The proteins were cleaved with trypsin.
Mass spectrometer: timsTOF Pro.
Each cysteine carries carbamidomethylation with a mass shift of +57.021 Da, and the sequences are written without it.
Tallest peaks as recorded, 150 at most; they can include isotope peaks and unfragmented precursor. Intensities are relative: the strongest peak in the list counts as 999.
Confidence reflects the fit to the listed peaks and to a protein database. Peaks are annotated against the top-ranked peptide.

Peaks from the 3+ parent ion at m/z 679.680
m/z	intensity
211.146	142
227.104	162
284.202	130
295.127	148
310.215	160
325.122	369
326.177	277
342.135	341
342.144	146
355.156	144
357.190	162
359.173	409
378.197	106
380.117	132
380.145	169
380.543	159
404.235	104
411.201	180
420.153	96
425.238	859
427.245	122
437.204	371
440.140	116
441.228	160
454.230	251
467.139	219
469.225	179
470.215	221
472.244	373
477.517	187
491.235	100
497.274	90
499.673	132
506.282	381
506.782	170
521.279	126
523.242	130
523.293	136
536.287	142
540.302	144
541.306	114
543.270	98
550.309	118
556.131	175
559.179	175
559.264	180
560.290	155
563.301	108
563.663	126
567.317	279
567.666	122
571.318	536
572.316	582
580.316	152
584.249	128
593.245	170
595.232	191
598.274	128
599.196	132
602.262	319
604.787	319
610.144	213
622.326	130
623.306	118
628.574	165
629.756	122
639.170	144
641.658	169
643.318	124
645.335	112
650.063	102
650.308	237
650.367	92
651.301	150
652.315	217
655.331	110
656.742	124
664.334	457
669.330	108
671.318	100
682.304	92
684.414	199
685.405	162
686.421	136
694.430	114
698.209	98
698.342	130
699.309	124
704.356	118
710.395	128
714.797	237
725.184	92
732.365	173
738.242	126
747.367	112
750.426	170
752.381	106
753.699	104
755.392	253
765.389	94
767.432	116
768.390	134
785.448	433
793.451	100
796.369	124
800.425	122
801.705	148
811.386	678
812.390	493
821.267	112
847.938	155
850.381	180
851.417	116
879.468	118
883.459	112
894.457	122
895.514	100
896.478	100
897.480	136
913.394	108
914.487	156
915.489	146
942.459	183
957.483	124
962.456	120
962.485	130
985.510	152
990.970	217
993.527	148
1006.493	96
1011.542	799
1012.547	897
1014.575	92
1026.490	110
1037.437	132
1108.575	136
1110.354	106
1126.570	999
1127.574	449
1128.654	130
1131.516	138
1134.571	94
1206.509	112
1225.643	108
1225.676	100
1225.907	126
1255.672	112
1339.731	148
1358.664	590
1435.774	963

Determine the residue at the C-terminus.
K, that is, lysine.

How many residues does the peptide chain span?
The peptide has 18 residues.

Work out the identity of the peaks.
[(472.244, "y(4)"), (571.318, "y(5)"), (785.448, "y(7)"), (914.487, "y(8)"), (1011.542, "y(9)"), (506.282, "y(9)²⁺"), (1126.570, "y(10)"), (1225.643, "y(11)"), (1435.774, "y(13)"), (560.290, "y(15)³⁺"), (896.478, "y(16)²⁺"), (359.173, "b(3)"), (602.262, "b(5)"), (699.309, "b(6)"), (1026.490, "b(9)"), (767.432, "y(7)-H2O"), (993.527, "y(9)-H2O"), (497.274, "y(9)-H2O²⁺"), (342.144, "b(3)-NH3"), (469.225, "b(4)-H2O"), (584.249, "b(5)-H2O"), (671.318, "a(6)"), (425.238, "internal-DPLV"), (454.230, "internal-LQDP"), (540.302, "internal-PETIV"), (506.782, "y(9)²⁺ M+1"), (915.489, "y(8) M+1"), (1012.547, "y(9) M+1"), (1127.574, "y(10) M+1")]

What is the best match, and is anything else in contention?
MNLQDPLVDPETIVHSTK [high]